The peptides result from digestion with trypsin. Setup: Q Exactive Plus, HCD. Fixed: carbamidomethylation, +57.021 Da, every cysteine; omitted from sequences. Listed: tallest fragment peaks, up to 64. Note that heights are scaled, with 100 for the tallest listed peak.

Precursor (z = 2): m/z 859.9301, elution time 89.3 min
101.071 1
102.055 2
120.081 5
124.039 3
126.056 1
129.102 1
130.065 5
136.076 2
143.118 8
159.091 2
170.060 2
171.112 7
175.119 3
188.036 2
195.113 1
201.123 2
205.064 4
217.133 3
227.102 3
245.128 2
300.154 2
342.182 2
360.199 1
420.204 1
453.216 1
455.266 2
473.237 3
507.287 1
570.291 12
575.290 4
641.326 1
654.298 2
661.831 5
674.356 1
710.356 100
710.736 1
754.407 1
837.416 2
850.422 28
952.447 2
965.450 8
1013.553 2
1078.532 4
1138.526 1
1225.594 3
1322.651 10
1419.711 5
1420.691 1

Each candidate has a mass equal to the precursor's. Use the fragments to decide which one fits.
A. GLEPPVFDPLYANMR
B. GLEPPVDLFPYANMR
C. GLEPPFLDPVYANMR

C, sequence GLEPPFLDPVYANMR. Matched b and y ions: 10 for A, 10 for B and 15 for C.

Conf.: near certain
Fragment assignments:
m/z 175.119: y1
m/z 420.204: y3
m/z 654.298: y5
m/z 850.422: y7
m/z 965.450: y8
m/z 1078.532: y9
m/z 1225.594: y10
m/z 1322.651: y11
m/z 661.831: y11²⁺
m/z 1419.711: y12
m/z 710.356: y12²⁺
m/z 171.112: b2
m/z 300.154: b3
m/z 641.326: b6
m/z 754.407: b7
m/z 143.118: a2
m/z 195.113: internal-PP
m/z 217.133: internal-PF-CO
m/z 227.102: internal-EP
m/z 245.128: internal-PF
m/z 342.182: internal-PPF
m/z 455.266: internal-PPFL
m/z 473.237: internal-PFLD
m/z 570.291: internal-PPFLD
m/z 102.055: immonium E
m/z 120.081: immonium F
m/z 136.076: immonium Y